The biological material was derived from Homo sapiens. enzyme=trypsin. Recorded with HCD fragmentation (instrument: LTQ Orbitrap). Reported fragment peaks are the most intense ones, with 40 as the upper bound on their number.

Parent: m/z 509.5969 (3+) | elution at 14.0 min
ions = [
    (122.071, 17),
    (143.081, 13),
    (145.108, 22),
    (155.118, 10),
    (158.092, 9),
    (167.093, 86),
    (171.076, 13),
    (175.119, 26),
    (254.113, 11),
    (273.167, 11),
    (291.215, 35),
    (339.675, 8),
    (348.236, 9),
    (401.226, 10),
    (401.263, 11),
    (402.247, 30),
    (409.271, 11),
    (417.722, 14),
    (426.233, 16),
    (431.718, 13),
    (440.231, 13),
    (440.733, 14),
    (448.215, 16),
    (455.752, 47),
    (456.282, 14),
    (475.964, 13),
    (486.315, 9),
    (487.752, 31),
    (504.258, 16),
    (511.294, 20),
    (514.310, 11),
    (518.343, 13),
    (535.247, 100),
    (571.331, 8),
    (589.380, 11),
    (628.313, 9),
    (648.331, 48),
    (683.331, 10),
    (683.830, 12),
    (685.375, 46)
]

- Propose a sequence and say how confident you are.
  (itraq4)-QAGLGNH(cam)LSGSER, 0.90

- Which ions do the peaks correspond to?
  175.119 (y1), 448.215 (y4), 535.247 (y5), 648.331 (y6), 273.167 (b1), 401.226 (b3), 514.310 (b4), 571.331 (b5), 685.375 (b6), 440.231 (b7²⁺), 158.092 (y1-NH3), 431.718 (b7-NH3²⁺), 486.315 (a4), 145.108 (cleaved tag)

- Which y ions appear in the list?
  y1, y4, y5 and y6.

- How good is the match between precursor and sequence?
  The calculated value is m/z 509.5979, and the resulting error is -2.0 ppm.